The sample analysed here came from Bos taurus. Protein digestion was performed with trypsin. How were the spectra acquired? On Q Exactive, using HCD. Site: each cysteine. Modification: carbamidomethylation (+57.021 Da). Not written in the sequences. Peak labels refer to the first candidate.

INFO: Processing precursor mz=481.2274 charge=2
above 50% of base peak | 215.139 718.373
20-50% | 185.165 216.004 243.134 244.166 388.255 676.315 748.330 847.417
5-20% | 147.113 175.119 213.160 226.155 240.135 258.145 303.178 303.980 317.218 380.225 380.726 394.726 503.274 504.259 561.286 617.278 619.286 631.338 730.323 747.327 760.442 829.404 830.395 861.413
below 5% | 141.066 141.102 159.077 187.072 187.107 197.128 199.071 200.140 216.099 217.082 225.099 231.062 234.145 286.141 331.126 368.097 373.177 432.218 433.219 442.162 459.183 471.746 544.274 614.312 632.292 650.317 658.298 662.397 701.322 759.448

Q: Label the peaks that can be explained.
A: y2+ = 244.166, y6+ = 676.315, y1+ = 147.113, y5+ = 561.286, a3+ = 258.145, y2-H2O+ = 226.155, y6-H2O+ = 658.298, b3+ = 286.141

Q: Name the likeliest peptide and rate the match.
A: DGIDTTDPK [95%]